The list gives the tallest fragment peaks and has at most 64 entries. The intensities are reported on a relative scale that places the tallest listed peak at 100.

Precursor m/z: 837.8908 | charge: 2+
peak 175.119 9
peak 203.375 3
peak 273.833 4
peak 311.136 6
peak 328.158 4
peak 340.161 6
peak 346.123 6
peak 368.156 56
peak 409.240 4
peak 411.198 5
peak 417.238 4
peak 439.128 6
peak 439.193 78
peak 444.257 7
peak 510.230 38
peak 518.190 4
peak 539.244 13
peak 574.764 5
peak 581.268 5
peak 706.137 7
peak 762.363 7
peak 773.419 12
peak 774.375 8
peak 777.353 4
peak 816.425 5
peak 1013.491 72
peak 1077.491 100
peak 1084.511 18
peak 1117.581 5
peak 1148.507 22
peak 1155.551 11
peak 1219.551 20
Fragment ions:
- y1, 175.119
- y3, 417.238
- y6, 762.363
- y9, 1077.491
- y9²⁺, 539.244
- y10, 1148.507
- y10²⁺, 574.764
- y11, 1219.551
- b4, 328.158
- y11-CH4SO, 1155.551
- b4-NH3, 311.136
- b5-NH3, 368.156
- b6-NH3, 439.193
- b7-NH3, 510.230
- b8-NH3, 581.268
- int(TDE), 346.123
First choice: QAAGGAAAPAM[+15.9949]TDEELR
Confidence: 90%
Alternatives: none close
PTMs: oxidation on M11; Chemical formula: C67H111N21O27S; Calculated monoisotopic mass: 1673.7679 Da; Bond coverage: 7 of 16; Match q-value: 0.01

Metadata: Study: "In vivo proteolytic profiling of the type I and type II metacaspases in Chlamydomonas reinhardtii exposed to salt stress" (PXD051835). This one is from Chlamydomonas reinhardtii. Digested with trypsin. Instrument used: Q Exactive HF.